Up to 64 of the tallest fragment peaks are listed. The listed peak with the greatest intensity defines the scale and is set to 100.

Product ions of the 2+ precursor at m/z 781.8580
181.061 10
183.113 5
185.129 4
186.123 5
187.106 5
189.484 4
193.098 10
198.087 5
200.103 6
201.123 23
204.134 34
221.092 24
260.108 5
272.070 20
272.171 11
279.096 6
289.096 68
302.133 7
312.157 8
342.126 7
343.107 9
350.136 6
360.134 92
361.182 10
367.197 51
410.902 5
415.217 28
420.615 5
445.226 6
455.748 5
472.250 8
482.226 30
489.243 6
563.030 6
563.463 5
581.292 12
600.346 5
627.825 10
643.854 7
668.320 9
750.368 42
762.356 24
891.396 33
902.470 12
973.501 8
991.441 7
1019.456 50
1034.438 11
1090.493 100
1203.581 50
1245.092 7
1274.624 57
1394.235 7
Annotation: 361.182 [y(3) +ADR]; 489.243 [y(4) +Q]; 762.356 [y(6) +C[+57.0215]L]; 891.396 [y(7) +E]; 1019.456 [y(8) +Q]; 1090.493 [y(9) +A]; 1203.581 [y(10) +L]; 1274.624 [y(11) +A]; 289.096 [b(2) +C[+57.0215]Q]; 360.134 [b(3) +A]; 272.070 [b(2)-NH3]; 342.126 [b(3)-H2O]; 343.107 [b(3)-NH3]; 185.129 [internal-AL]; 200.103 [internal-QA]
Possible sequences:
#1 C[+57.0215]QALAQEC[+57.0215]LQADR (near certain)
PTMs: carbamidomethylation on C1 and carbamidomethylation on C8
Monoisotopic mass: 1561.6977 Da
Mass error: +2.4 ppm
Share of listed intensity explained: 54%
Bonds covered: 8 of 12
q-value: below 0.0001
Source protein: Dynein regulatory complex protein 1 C-terminal domain-containing protein (LMXM_36_6590, E9AU95)
Residues: 381-393
Protein's organism: Leishmania mexicana
Residues the ladder does not order: C1-Q2, C8-L9, A11-R13

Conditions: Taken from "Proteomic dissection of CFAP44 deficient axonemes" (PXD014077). The origin of the sample is Leishmania mexicana MHOM/GT/2001/U1103. Recorded for this sample: strain: MHOM/GT/2001/U1103 Cas9 T7; material: flagellar skeletons (axonemes) of promastigotes; genotype: parental (Cas9 T7); extract: detergent- and salt-insoluble flagellar skeleton fraction. Protease: trypsin. Fragment spectra were generated by HCD and measured on Q Exactive.